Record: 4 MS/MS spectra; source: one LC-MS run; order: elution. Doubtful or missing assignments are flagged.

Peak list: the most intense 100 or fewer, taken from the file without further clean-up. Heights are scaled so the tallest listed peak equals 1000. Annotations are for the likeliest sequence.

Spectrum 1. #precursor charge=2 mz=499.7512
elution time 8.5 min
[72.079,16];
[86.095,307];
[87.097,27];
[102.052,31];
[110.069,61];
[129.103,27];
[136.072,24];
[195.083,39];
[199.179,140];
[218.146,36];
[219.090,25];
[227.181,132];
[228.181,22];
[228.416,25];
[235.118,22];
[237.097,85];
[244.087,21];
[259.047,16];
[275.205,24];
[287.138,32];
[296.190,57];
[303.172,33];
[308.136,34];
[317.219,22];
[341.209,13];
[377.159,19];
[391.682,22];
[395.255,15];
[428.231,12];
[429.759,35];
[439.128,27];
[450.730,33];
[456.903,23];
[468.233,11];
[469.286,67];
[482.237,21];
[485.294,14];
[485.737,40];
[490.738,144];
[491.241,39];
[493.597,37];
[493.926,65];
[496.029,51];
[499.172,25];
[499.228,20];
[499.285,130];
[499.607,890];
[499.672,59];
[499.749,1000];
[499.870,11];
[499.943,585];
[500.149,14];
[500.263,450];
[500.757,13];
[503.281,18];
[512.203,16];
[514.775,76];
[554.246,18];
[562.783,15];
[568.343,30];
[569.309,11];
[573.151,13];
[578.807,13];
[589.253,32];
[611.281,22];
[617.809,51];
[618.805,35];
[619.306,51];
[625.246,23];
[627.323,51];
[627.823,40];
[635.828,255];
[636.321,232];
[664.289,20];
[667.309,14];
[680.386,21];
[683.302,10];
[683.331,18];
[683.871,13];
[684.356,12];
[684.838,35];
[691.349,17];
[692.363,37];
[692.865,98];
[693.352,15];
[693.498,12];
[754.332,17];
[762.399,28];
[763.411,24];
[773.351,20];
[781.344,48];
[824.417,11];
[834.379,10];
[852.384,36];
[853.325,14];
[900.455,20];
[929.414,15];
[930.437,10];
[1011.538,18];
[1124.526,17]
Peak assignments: 218.15 y2 +AK, 317.22 y3 +V, 503.28 y5 +EG, 691.35 y7 +ST, 762.40 y8 +A, 237.10 b2 +[Formyl]-AH, 308.14 b3 +A, 625.25 b6 +STE, 781.34 b8 +GV, 852.38 b9 +A, 129.10 y1-H2O, 219.09 b2-H2O, 377.16 b4-H2O, 834.38 b9-H2O, 490.74 precursor-H2O^2, 499.75 precursor^2, 72.08 V immonium, 110.07 H immonium, 491.24 precursor-H2O^2 iso1
Candidate sequences:
1. [Formyl]-AHASTEGVAK, 0.50

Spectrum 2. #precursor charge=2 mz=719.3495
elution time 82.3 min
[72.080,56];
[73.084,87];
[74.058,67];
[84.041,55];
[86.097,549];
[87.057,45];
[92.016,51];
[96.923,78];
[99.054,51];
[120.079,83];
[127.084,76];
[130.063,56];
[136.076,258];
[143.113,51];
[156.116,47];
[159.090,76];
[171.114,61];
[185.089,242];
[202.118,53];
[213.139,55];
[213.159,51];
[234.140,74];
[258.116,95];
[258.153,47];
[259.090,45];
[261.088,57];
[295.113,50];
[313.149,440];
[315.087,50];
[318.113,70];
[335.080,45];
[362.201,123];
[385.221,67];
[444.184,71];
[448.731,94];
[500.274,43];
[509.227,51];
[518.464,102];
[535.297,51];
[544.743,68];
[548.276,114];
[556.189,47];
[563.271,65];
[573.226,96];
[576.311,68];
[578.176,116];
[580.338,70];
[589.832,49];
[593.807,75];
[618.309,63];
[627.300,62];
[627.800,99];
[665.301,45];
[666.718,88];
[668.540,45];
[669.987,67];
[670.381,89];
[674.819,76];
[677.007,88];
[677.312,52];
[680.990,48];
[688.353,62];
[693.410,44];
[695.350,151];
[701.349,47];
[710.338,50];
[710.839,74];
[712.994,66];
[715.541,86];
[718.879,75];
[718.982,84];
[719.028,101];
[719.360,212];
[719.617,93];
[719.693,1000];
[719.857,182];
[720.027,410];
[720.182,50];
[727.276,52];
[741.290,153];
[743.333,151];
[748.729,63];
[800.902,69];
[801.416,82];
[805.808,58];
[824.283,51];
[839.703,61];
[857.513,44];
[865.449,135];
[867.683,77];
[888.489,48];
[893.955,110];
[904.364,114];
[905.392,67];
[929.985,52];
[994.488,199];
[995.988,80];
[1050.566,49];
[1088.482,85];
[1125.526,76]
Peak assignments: 234.14 y2 +SK, 362.20 y4 +GA, 548.28 y5 +W, 695.35 y6 +F, 865.45 y8 +GL, 994.49 y9 +E, 1125.53 y10 +M, 563.27 y10^2, 627.30 y11^2 +Q, 185.09 b2 +[Formyl]-GV, 313.15 b3 +Q, 444.18 b4 +M, 573.23 b5 +E, 743.33 b7 +GL, 710.34 precursor-H2O^2, 710.84 precursor-NH3^2, 72.08 V immonium, 86.10 L/I immonium, 120.08 F immonium, 159.09 W immonium
Candidate sequences:
1. [Formyl]-GVQMEGLFWGASK, 0.90

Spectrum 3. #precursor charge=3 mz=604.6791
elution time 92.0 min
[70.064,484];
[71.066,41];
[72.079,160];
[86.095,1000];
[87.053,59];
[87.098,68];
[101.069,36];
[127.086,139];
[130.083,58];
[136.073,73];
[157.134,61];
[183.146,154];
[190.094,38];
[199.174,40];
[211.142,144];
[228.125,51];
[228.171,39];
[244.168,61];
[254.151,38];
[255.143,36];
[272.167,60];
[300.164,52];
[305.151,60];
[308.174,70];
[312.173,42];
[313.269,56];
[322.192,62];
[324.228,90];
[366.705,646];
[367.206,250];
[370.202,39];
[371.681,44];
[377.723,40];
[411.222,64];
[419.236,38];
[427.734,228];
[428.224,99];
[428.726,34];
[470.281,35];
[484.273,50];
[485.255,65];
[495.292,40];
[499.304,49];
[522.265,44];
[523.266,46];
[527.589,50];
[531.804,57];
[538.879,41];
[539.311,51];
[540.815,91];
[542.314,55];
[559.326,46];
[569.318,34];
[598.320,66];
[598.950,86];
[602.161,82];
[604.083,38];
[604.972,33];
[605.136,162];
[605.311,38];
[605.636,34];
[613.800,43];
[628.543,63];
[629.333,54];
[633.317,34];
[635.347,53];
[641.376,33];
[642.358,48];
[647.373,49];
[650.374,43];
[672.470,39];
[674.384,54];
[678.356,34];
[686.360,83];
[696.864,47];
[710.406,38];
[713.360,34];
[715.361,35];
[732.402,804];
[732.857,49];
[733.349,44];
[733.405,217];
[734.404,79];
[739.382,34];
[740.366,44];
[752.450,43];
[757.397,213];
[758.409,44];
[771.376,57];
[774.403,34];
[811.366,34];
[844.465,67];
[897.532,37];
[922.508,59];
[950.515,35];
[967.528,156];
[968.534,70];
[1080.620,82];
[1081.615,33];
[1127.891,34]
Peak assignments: 322.19 y2 +FR, 522.27 y4 +AE, 635.35 y5 +L, 732.40 y6 +P, 366.71 y6^2, 300.16 b2 +LW, 542.31 b4 +AK[Carbamyl], 629.33 b5 +S, 686.36 b6 +G, 757.40 b7 +A, 427.73 b8^2 +P, 967.53 b9 +L, 484.27 b9^2, 1080.62 b10 +I, 540.82 b10^2, 739.38 b7-H2O, 740.37 b7-NH3, 370.20 b7-H2O^2, 950.52 b9-NH3, 531.80 b10-H2O^2, 211.14 int(PL), 324.23 int(PLI), 411.22 int(PLAE), 70.06 P immonium, 86.10 L/I immonium, 71.07 P immonium iso1, 87.10 L/I immonium iso1, 367.21 y6^2 iso1, 733.41 y6 iso1, 734.40 y6 iso2, 968.53 b9 iso1, 1081.62 b10 iso1
Candidate sequences:
1. LWAK[Carbamyl]SGAPLIPLAEFR, 0.30
2. [Carbamyl]-LWAKSGAPLIPLAEFR, 0.20

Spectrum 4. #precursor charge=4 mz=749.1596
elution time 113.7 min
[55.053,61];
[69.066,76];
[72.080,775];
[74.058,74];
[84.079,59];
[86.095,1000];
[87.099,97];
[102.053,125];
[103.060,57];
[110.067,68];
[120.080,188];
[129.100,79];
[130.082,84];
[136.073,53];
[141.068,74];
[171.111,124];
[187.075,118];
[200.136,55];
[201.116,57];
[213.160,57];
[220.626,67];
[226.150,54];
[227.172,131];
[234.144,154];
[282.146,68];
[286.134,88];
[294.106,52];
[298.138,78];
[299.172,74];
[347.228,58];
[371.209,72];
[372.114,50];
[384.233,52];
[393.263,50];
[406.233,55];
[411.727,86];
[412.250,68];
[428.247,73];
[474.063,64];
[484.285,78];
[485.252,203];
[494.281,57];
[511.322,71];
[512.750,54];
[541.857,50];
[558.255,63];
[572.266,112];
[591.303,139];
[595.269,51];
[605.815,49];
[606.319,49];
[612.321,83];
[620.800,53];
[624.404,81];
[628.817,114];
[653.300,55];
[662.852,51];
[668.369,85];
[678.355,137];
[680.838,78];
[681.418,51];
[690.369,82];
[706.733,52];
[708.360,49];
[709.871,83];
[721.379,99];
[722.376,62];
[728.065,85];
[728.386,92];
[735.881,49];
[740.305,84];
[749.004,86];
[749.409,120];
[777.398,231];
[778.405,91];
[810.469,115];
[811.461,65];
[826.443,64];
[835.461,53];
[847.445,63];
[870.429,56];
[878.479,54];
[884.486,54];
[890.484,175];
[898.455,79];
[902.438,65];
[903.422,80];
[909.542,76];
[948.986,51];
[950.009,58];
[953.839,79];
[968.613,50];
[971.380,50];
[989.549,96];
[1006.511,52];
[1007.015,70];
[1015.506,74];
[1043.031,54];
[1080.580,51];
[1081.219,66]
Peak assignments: 74.06 y1^2 +K, 234.14 y2 +S, 371.21 y3 +H, 484.29 y4 +I, 902.44 y8, 1015.51 y9 +I, 721.38 y13^2, 948.99 y17^2, 1006.51 y18^2 +D, 728.07 y20^3 +VA, 226.15 b2 +KP, 511.32 b5 +TAI, 624.40 b6 +I, 681.42 b7 +G, 810.47 b8 +E, 909.54 b9 +V, 605.82 b12^2 +ADD, 129.10 y1-H2O, 826.44 y15-NH3^2, 1080.58 b21-NH3^2, 72.08 V immonium, 86.10 L/I immonium, 102.05 E immonium, 87.10 L/I immonium iso1, 606.32 b12^2 iso1, 1007.02 y18^2 iso1
Candidate sequences:
1. KPTAIIGEVADDLNLDLVVISMEAIHSK as its M+2 isotope, 0.90

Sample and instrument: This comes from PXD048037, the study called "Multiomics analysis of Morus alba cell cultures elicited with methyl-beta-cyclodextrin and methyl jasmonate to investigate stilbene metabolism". Sampled organism(s): Morus alba. Conditions of this sample: material: suspension culture cells; extract: total protein, phenol extraction, tryptic digest. Digestion protease: trypsin. For these measurements the instrument was 6550 iFunnel Q-TOF LC/MS and fragmentation was done by CID.